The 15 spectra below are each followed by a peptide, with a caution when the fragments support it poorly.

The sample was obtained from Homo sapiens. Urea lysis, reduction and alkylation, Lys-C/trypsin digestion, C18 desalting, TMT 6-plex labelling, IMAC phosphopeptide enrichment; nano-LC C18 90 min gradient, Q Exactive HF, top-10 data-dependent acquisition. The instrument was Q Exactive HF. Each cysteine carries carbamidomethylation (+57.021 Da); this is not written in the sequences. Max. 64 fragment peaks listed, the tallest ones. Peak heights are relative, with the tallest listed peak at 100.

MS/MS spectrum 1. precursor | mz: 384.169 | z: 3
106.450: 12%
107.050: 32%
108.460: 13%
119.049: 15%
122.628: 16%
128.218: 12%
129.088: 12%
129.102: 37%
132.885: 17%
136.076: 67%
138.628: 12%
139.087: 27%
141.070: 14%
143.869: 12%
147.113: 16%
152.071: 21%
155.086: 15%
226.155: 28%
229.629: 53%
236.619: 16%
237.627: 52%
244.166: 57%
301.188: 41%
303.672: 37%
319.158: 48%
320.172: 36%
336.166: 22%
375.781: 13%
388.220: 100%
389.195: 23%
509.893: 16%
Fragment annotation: no ion series assigned
Match: not identified

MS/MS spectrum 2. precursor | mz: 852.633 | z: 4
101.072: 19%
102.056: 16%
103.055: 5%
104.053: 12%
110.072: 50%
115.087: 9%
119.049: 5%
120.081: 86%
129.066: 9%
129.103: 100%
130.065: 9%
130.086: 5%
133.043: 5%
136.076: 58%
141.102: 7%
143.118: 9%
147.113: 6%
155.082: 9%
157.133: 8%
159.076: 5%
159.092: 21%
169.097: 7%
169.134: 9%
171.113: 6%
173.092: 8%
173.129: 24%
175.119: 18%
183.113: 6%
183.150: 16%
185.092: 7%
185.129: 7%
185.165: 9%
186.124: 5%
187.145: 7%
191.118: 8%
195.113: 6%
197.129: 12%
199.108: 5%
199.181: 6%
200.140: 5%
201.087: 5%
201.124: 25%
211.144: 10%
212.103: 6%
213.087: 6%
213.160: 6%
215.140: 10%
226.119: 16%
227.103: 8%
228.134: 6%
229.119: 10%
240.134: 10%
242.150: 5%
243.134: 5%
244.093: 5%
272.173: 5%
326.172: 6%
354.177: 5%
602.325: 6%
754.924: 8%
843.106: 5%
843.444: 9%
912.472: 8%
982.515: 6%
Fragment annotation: no ion series assigned
Match: no confident match

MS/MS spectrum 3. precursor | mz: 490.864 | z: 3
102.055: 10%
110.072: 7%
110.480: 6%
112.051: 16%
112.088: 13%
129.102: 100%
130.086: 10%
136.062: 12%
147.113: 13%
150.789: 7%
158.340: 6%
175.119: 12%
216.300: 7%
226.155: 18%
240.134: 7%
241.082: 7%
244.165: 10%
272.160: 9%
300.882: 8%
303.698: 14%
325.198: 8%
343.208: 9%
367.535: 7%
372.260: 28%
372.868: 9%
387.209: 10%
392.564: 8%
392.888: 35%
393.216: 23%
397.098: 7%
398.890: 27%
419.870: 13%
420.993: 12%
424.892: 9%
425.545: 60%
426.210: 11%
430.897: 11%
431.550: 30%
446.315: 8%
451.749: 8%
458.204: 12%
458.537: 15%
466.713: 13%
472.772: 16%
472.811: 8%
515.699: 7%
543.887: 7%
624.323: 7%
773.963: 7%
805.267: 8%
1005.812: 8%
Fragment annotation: no ion series assigned
Match: no peptide assigned

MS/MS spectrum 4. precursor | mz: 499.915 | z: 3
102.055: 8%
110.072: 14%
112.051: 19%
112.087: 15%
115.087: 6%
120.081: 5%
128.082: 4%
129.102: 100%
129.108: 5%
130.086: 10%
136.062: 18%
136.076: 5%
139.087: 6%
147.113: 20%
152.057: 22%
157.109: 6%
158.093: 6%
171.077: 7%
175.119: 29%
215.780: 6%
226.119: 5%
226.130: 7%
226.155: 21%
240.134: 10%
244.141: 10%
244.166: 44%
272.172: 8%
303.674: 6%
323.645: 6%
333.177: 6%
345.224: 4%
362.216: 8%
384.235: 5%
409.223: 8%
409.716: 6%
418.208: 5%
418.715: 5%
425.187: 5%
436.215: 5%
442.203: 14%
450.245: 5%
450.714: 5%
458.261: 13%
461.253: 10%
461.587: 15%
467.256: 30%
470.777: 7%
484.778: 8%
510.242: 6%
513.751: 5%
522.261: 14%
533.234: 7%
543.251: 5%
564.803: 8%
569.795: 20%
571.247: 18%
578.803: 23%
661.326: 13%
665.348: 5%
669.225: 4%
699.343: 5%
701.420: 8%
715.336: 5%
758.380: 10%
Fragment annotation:
- 147.113: y1 +K
- 244.166: y2 +P
- 701.420: y6
- 669.225: b5
- 571.247: b9 2+
- 129.102: y1-H2O
- 130.086: y1-NH3
- 226.155: y2-H2O
- 470.777: y8-H2O 2+
- 226.130: b2-H3PO4
- 442.203: b4-H3PO4
- 699.343: b6-H3PO4
- 522.261: b9-H3PO4 2+
- 578.803: b10-H3PO4 2+
- 467.256: prec-H3PO4 3+
- 458.261: int SEKI
- 102.055: imm. E
- 112.087: imm. R-NH3
Match: RS[Phospho]SEEKSEKIPK
P(correct): 70%
Runners-up: RSS[Phospho]EEKSEKIPK, probability 30%
Same sequence; the site is what is uncertain.
Species: Homo sapiens

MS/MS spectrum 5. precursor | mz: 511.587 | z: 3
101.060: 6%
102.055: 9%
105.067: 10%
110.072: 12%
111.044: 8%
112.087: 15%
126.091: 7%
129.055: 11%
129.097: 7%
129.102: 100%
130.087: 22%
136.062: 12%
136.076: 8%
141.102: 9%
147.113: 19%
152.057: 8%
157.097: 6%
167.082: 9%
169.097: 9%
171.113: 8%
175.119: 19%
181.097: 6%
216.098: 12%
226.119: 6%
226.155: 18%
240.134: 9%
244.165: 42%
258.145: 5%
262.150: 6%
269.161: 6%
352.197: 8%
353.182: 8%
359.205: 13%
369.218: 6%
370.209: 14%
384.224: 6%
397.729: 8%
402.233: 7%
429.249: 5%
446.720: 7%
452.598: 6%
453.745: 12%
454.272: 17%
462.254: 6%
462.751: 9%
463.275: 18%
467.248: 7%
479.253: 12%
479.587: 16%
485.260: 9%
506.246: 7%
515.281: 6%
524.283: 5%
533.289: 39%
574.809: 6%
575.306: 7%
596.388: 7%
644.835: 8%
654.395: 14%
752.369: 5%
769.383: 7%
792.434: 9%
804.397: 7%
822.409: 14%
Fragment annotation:
- 147.113: y1 +K
- 244.165: y2 +P
- 402.233: y4 +AS
- 533.289: y10 2+
- 129.102: y1-H2O
- 130.087: y1-NH3
- 226.155: y2-H2O
- 157.097: y3-H2O 2+
- 384.224: y4-H2O
- 524.283: y10-H2O 2+
- 574.809: y11-H3PO4 2+
- 169.097: b2-NH3
- 269.161: b3-H2O
- 370.209: b4-H3PO4
- 467.248: b5-H3PO4
- 644.835: b13-H3PO4 2+
- 102.055: imm. E
- 112.087: imm. R-NH3
- 575.306: y11-H3PO4 2+ M+1
Match: KGTT[Phospho]PPRSPEASPK
P(correct): 65%
Runners-up: KGTTPPRSPEAS[Phospho]PK, probability 10%; KGTTPPRS[Phospho]PEASPK, probability 10%; KGT[Phospho]TPPRSPEASPK, probability 5%
Same sequence; the site is what is uncertain.
Species: Homo sapiens

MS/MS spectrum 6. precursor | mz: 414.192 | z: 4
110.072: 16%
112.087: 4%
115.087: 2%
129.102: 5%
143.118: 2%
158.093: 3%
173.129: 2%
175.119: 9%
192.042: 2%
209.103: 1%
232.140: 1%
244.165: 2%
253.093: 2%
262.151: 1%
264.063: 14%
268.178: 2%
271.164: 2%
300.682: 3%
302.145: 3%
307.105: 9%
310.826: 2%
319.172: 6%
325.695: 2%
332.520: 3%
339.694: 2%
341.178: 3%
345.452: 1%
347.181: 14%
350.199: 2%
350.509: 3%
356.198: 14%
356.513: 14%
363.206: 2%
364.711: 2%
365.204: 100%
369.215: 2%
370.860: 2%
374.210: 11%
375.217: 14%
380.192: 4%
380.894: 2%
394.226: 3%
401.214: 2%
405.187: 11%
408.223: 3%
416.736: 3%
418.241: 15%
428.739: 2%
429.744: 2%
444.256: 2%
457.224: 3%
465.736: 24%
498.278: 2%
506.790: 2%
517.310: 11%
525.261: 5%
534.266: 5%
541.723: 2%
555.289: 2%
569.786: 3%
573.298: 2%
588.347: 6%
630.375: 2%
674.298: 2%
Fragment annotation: no ion series assigned
Match: none found

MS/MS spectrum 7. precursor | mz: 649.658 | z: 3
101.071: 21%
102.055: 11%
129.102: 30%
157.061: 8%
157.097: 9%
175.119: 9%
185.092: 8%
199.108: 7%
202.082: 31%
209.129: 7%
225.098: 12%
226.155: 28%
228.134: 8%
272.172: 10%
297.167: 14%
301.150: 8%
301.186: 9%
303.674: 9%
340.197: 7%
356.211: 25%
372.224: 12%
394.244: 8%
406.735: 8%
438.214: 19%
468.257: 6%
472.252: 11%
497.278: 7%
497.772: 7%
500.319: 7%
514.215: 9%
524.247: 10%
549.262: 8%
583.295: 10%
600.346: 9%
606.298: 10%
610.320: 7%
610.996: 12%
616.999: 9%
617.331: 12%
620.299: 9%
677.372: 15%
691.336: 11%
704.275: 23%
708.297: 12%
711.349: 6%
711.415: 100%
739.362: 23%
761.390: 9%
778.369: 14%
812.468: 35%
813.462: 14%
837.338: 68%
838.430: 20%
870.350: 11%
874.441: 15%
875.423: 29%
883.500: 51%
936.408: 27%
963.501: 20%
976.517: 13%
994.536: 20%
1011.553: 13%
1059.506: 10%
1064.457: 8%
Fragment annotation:
- 301.186: y3 +GPK
- 372.224: y4 +A
- 500.319: y5 +K
- 711.415: y7 +PN
- 356.211: y7 2+
- 812.468: y8 +T
- 406.735: y8 2+
- 883.500: y9 +A
- 1011.553: y10 +Q
- 226.155: b2 +KP
- 708.297: b6
- 837.338: b7 +E
- 936.408: b8 +V
- 1064.457: b9 +Q
- 129.102: y1-H2O
- 994.536: y10-NH3
- 497.278: y10-H2O 2+
- 497.772: y10-NH3 2+
- 209.129: b2-NH3
- 394.244: b4-H3PO4
- 610.320: b6-H3PO4
- 739.362: b7-H3PO4
- 838.430: b8-H3PO4
- 616.999: prec-H3PO4 3+
- 199.108: int TP
- 228.134: int VQ
- 301.150: int QAT
- 340.197: int PNK
- 468.257: int PNKAG
- 101.071: imm. Q
- 102.055: imm. E
- 617.331: prec-H3PO4 3+ M+1
- 813.462: y8 M+1
Match: KPS[Phospho]VSEEVQATPNKAGPK
P(correct): 70%
Runners-up: KPSVS[Phospho]EEVQATPNKAGPK, probability 25%
Same sequence; the site is what is uncertain.
Species: Homo sapiens

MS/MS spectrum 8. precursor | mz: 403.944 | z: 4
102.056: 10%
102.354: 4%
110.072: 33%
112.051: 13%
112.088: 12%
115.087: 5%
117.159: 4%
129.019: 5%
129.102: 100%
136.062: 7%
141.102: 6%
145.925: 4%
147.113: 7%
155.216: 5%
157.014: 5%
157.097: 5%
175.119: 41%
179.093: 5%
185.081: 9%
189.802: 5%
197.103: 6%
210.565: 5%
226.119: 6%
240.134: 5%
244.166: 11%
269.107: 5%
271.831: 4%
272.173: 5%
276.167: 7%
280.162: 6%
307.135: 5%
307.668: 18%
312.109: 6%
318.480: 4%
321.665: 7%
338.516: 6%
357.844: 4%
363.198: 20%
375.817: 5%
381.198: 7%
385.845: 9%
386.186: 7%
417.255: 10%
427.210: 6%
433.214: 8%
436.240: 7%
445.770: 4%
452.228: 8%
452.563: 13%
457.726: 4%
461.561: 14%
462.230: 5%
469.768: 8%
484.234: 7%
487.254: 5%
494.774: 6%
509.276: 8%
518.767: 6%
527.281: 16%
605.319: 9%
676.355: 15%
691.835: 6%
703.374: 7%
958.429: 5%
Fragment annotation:
- 175.119: y1 +R
- 417.255: y3 +NK
- 605.319: y5 +GM
- 676.355: y6 +A
- 226.119: y6 3+
- 494.774: y9 2+ +PSK
- 385.845: y10 3+ +S[Phospho]
- 386.186: y13 4+ +KEE
- 102.056: imm. E
- 112.088: imm. R-NH3
Match: AKEES[Phospho]PSKAGMNKR
P(correct): 95%
Explained intensity: 20%
Species: Homo sapiens

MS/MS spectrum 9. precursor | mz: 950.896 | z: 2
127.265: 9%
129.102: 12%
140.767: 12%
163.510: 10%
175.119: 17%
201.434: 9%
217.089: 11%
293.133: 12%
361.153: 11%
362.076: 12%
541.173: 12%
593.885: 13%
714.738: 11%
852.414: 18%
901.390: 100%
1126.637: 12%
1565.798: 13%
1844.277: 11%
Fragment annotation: no ion series assigned
Match: no reliable match

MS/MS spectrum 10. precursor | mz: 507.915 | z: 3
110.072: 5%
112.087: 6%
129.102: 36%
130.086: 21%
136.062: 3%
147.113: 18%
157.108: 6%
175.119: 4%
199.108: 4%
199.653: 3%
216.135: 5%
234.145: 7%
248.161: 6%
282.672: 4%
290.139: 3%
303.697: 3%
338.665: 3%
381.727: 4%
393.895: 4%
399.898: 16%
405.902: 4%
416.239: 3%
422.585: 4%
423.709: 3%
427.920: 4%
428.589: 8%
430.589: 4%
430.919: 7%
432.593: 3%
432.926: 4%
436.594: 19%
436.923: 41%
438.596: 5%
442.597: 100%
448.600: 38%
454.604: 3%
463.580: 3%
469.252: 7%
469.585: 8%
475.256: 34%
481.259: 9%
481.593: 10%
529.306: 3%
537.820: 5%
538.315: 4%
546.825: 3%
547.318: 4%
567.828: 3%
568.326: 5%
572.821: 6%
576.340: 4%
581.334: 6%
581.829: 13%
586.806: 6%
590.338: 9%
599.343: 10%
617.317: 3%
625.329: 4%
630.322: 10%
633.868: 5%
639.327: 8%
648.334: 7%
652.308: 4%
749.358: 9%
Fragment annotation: no ion series assigned
Match: unknown

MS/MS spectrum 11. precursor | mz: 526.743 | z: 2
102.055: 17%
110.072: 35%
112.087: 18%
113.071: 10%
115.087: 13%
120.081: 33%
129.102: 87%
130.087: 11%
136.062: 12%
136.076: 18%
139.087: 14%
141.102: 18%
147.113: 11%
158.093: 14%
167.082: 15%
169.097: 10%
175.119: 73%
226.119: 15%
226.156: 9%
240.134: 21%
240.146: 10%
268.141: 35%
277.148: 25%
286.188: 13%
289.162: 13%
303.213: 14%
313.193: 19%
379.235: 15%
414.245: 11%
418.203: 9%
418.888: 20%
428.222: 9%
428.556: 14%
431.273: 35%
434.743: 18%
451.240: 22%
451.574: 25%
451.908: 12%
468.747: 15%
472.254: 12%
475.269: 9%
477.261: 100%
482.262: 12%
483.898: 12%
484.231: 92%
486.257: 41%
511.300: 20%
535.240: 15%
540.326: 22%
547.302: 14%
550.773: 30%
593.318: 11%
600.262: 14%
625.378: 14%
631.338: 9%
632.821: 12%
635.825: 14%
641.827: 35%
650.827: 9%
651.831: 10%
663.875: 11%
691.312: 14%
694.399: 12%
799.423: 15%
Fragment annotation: no ion series assigned
Match: unknown

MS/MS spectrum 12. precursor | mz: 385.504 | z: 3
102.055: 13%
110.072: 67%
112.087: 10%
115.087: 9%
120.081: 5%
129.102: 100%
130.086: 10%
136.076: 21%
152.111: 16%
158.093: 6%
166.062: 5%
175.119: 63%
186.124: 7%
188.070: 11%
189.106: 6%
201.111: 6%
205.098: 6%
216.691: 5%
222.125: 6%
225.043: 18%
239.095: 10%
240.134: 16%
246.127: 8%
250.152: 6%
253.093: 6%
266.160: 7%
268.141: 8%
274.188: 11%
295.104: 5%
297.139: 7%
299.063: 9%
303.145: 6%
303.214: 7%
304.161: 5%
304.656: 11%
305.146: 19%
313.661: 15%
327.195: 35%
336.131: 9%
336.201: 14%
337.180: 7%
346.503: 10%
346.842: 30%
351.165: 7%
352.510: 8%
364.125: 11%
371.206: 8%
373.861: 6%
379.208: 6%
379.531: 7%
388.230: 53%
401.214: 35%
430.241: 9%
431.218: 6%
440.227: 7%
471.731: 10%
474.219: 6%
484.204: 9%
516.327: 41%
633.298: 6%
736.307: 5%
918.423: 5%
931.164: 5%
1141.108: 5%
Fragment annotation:
- 175.119: y1 +R
- 274.188: y2 +V
- 388.230: y3 +N
- 313.661: y5 2+ +HT
- 158.093: y1-NH3
- 371.206: y3-NH3
- 304.656: y5-H2O 2+
- 484.204: y7-NH3 2+
- 110.072: imm. H
- 112.087: imm. R-NH3
- 136.076: imm. Y
Match: VAY[Phospho]DHTNVR
P(correct): 90%
Runners-up: VAYDHT[Phospho]NVR, probability 10%
Same sequence; the site is what is uncertain.
Explained intensity: 30%

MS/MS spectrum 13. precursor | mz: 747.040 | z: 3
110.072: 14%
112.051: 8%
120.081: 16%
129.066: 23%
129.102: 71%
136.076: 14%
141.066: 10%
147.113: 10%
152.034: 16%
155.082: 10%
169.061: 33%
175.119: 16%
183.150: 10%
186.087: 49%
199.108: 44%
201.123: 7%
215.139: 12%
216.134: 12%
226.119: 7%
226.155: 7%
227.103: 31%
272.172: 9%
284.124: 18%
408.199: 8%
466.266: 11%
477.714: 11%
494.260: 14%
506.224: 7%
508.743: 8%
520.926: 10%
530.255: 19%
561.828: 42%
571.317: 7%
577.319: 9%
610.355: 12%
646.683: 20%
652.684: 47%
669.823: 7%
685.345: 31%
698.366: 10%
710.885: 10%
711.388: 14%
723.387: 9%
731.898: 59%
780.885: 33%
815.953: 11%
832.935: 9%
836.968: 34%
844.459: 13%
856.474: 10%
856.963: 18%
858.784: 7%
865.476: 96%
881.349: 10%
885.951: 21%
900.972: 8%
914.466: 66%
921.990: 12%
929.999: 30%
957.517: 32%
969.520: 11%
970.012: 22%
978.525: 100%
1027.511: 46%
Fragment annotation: no ion series assigned
Match: none found

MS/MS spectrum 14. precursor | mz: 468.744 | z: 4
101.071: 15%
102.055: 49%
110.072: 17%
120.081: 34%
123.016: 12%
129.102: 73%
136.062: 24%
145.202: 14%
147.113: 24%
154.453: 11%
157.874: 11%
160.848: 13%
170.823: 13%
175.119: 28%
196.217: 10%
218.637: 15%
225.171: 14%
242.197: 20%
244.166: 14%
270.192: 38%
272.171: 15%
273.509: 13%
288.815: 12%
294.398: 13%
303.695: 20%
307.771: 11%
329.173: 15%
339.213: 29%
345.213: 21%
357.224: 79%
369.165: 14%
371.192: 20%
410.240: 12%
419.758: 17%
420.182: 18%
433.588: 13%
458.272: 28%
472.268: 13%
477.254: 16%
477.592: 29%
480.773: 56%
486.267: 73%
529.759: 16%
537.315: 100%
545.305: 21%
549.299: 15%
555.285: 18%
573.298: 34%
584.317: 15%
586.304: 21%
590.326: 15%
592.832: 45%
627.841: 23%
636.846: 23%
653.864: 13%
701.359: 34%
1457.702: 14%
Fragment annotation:
- 147.113: y1 +K
- 345.213: y3 +PT
- 529.759: y8 2+
- 586.304: y9 2+ +L
- 270.192: b2 +RL
- 357.224: b3 +S
- 486.267: b4 +E
- 573.298: b5 +S
- 701.359: b6 +Q
- 129.102: y1-H2O
- 480.773: y8-H3PO4 2+
- 537.315: y9-H3PO4 2+
- 339.213: b3-H2O
- 555.285: b5-H2O
- 242.197: a2
- 458.272: a4
- 545.305: a5
- 101.071: imm. Q
- 102.055: imm. E
- 120.081: imm. F
Match: RLSESQLSFRRS[Phospho]PTK
P(correct): 85%
Runners-up: RLSESQLSFRRSPT[Phospho]K, probability 10%; RLSESQLS[Phospho]FRRSPTK, probability 5%
Same sequence; the site is what is uncertain.
Explained intensity: 56%
Species: Homo sapiens

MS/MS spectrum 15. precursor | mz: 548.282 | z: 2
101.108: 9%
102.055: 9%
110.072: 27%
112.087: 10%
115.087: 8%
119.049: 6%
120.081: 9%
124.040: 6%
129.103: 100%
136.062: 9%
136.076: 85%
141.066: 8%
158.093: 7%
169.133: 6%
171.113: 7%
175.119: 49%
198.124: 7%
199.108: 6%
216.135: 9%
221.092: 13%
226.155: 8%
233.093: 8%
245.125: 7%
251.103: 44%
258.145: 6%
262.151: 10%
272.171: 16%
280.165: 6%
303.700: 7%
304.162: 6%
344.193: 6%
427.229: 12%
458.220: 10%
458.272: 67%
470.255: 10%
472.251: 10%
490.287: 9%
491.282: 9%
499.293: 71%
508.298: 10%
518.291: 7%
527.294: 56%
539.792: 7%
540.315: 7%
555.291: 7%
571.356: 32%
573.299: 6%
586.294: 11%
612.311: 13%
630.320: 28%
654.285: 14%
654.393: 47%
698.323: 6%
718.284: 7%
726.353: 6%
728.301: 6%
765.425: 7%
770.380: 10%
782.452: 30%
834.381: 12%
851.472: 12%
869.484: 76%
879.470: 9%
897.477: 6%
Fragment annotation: no ion series assigned
Match: unassigned